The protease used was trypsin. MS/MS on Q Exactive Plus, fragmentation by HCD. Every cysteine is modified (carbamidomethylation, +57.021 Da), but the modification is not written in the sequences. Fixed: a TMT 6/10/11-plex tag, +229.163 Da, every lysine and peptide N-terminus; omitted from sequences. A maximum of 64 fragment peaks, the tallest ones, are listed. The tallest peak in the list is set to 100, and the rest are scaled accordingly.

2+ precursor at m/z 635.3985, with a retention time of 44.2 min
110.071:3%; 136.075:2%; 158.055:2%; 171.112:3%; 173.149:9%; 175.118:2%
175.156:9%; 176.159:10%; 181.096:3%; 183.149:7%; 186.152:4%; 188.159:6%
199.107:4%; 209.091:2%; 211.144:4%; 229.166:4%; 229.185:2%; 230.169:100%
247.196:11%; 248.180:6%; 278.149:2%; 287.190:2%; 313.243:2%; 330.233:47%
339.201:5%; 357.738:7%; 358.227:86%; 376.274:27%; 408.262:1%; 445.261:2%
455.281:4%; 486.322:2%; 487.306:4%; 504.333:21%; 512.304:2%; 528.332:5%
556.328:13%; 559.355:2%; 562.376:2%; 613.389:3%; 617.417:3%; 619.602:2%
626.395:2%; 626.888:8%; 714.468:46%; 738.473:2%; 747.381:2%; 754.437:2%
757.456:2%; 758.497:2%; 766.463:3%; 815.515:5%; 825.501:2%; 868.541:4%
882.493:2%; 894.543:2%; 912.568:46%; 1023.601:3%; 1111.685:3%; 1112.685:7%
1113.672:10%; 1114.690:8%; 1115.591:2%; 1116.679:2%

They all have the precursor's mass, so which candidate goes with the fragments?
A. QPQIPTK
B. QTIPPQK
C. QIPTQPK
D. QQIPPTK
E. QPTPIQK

E fits best. Looking at matched b and y ions, we get 6 for A, 5 for B, 3 for C, 3 for D and 12 for E.

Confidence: near certain
Assignments: 171.112 = internal PT-CO | 181.096 = internal PT-H2O | 183.149 = internal PI-CO | 199.107 = internal PT | 211.144 = internal PI | 230.169 = intact tag | 330.233 = a1 | 339.201 = internal PIQ | 357.738 = y4++ | 358.227 = b1 | 376.274 = y1 | 408.262 = y5++ | 455.281 = b2 | 486.322 = y2-H2O | 487.306 = y2-NH3 | 504.333 = y2 | 528.332 = a3 | 556.328 = b3 | 617.417 = y3 | 626.395 = precursor-H2O++ | 626.888 = precursor-NH3++ | 714.468 = y4 | 738.473 = a5 | 766.463 = b5 | 815.515 = y5 | 912.568 = y6